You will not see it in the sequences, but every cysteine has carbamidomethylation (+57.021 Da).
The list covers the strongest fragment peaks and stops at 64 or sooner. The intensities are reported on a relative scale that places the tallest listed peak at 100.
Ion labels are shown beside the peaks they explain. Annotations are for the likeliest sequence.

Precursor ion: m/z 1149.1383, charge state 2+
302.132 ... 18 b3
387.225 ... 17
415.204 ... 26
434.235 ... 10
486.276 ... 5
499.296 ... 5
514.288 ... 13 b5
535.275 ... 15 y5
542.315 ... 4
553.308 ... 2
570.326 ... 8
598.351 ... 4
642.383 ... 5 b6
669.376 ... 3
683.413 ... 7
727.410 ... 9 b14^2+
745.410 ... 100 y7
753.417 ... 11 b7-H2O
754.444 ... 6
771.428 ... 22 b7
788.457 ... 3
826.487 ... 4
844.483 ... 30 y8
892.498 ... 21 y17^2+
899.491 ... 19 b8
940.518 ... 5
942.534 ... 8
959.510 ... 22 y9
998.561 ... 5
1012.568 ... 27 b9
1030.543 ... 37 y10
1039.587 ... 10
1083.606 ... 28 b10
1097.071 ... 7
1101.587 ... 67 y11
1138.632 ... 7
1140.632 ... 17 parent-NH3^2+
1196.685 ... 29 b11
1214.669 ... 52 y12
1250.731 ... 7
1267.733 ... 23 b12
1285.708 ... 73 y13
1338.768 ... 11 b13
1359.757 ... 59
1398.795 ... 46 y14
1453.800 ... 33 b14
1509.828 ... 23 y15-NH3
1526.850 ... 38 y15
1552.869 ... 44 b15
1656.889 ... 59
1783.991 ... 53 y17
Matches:
1. VSDIVKEQLALAADVPLTAESK	0.99
PTMs: none | Calculated mass: 2296.2526 Da | Precursor error: +4.1 ppm | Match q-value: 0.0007 | Species: Arabidopsis thaliana | Order not fixed by the main ion series: V1-D3, I4-V5, P16-L17, T18-K22

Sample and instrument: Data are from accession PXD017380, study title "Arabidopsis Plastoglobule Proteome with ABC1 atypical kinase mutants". The sample was obtained from Arabidopsis thaliana. Conditions of this sample: strain: Col-0; time: 2.5 weeks growth; medium: soil, 16 hour photoperiod. The protein sample was treated with trypsin for digestion. MS/MS acquired on Q Exactive.